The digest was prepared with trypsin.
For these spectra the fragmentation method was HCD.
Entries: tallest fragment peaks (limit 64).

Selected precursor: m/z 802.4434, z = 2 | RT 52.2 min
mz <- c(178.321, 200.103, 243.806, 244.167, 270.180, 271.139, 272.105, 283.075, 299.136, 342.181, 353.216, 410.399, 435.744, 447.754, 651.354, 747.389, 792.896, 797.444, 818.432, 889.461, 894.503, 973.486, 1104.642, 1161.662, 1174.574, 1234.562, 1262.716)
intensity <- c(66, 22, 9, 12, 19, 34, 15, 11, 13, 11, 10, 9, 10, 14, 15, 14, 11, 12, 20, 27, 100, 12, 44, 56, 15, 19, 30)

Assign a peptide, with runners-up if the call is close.
  AQAATGPLPPSLANAPK (0.99)

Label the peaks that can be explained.
b2 at 200.103; y2 at 244.167; b3 at 271.139; b4 at 342.181; y9^2 at 447.754; y8 at 797.444; y9 at 894.503; y11 at 1104.642; y12 at 1161.662; y13 at 1262.716

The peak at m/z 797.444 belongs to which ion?
The ion y8 gives the peak at m/z 797.444; it corresponds to the last 8 residues (PSLANAPK), charge 1+.

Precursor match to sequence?
Calc. m/z 802.4438, error -0.4 ppm.